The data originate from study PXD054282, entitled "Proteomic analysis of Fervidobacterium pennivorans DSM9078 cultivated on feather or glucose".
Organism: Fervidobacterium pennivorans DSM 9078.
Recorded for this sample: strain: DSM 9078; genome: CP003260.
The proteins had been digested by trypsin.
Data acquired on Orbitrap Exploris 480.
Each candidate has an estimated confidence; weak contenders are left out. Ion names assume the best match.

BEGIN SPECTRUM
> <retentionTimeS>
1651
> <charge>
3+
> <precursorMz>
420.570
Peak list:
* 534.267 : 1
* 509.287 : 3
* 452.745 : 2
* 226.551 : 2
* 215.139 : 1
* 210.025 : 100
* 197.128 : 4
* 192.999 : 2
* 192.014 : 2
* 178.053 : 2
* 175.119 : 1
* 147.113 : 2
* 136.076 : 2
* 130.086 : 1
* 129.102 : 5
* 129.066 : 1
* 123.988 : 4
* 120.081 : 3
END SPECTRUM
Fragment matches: 129.102 y1-H2O, 509.287 y9(2+), 452.745 y8(2+), 147.113 y1, 215.139 a2, 130.086 y1-NH3
Match: EILDRGTINTK, 0.90
Elemental formula: C53H94N16O19
Theoretical neutral mass: 1258.6881 Da
Matched intensity: 10%
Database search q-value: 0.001
From protein: Uncharacterized protein, gamma-carboxymuconolactone decarboxylase subunit like protein (Ferpe_0427, H9UAM4)
Protein positions: 22-32